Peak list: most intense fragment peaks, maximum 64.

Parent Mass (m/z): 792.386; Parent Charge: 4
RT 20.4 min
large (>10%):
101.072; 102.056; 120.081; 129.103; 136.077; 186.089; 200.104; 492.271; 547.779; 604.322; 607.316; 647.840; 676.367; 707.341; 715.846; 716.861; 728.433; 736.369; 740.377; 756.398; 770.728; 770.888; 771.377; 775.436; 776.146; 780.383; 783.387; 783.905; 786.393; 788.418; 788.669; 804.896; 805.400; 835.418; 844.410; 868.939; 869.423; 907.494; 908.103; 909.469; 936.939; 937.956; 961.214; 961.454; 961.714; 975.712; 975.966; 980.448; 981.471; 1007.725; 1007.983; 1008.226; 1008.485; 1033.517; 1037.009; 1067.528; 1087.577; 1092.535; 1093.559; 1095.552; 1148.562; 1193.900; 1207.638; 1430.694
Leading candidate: YGKFHYLGQLSGQEQPGQDEEVSQDKAK
Match probability: 0.90
Mods: none
Elemental formula: C138H208N38O48
Share of listed intensity explained: 50%
Backbone bonds with an ion: 11 of 27
Source protein: Uncharacterized protein (DEACI_1926, A0A8S0WFQ9)
Protein positions: 68-95
Order taken from the database: Y1-L7, G8-Q9, G12-Q13, P16-Q18, S23-K28
Ion assignments: y13++ = 715.846; y18++ = 980.448; imm. F = 120.081; y13+ = 1430.694; y6+ = 676.367; imm. Y = 136.077; b15++ = 868.939; y1-H2O+ = 129.103; y17++ = 936.939; b13++ = 740.377; b9++ = 547.779; b10++ = 604.322; b7+ = 909.469; imm. Q = 101.072; internal GQ = 186.089; y7+ = 775.436; b14++ isotope = 805.400; y13-NH3++ = 707.341; y10+ = 1148.562; b14++ = 804.896; b11++ = 647.840; y9+ = 1033.517; y15++ = 844.410; imm. E = 102.056; b19++ = 1067.528; b10+ = 1207.638; y19++ = 1037.009

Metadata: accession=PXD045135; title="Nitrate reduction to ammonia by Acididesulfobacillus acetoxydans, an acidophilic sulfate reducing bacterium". The analysed material came from Acididesulfobacillus acetoxydans. The protease here was trypsin. How were the spectra acquired? On Orbitrap Exploris 480, using HCD.